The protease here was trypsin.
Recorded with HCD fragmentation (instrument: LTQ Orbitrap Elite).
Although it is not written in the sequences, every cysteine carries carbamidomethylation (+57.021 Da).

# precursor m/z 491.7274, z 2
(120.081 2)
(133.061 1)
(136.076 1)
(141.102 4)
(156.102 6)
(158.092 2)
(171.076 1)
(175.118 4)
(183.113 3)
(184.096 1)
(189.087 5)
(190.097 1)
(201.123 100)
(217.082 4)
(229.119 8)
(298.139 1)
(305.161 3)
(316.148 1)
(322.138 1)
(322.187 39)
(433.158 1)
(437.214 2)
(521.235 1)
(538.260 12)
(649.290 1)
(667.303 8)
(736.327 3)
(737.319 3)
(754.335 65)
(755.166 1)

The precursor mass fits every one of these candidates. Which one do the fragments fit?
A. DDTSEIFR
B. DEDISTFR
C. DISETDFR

Selected: C, DISETDFR. Matched ions (b and y): 2 for A, 2 for B and 8 for C.

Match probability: 99%
Interpreted peaks: 175.118 y1, 322.187 y2, 437.214 y3, 538.260 y4, 667.303 y5, 754.335 y6, 229.119 b2, 316.148 b3, 158.092 y1-NH3, 305.161 y2-NH3, 521.235 y4-NH3, 649.290 y5-H2O, 736.327 y6-H2O, 298.139 b3-H2O, 201.123 a2, 189.087 SE-CO internal, 217.082 SE internal, 433.158 SETD internal, 120.081 immonium F